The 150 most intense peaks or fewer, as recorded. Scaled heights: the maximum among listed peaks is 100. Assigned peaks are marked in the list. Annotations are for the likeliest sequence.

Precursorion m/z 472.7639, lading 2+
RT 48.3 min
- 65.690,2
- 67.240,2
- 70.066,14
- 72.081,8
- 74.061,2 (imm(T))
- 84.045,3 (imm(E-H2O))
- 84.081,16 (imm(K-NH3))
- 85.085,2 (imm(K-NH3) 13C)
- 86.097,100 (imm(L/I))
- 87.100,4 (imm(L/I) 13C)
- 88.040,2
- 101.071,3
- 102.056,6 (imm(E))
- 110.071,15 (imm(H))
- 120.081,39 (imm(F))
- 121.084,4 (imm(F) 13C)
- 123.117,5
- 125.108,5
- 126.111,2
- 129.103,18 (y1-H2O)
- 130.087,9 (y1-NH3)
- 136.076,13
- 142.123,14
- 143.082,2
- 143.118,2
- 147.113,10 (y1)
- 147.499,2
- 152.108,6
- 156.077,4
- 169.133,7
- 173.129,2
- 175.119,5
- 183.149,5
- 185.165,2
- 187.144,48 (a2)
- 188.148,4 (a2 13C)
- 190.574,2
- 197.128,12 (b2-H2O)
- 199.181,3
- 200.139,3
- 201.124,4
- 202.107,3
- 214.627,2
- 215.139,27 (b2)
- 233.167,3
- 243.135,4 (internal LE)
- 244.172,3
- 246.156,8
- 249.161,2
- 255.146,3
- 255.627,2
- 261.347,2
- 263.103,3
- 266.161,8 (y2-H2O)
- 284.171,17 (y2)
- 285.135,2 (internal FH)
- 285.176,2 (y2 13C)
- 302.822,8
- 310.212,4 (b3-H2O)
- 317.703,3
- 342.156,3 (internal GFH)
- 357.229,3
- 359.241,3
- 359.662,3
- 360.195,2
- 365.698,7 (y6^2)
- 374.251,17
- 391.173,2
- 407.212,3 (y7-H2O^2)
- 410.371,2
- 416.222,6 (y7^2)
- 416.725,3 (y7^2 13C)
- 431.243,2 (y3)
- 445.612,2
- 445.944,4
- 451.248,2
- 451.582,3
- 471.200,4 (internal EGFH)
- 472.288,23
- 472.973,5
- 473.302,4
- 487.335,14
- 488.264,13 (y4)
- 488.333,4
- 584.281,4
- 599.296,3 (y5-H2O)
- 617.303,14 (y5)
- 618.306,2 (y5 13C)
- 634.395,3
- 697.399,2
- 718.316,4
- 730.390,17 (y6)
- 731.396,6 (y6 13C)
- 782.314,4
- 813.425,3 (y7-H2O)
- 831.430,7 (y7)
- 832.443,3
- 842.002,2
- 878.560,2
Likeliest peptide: LTLEGFHK
ID confidence: 99%
Error: +0.6 ppm
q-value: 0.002
From protein: HECT domain E3 ubiquitin protein ligase 4 (Hectd4, E9Q2E4)
Observed mass: 943.513 Da
Cleavage: one end was not made by the enzyme
Stretches of unproven order: none

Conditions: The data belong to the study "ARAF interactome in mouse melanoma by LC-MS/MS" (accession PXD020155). Source species: Mus musculus. Recorded for this sample: strain: NRAS-mutated mouse melanoma cells; material: cultured melanoma cells; medium: HAM F-12 with 10% fetal bovine serum; extract: anti-ARAF immunoprecipitation, on-bead tryptic digest. The protease here was trypsin. Precursors were fragmented using HCD; instrument: Q Exactive HF-X.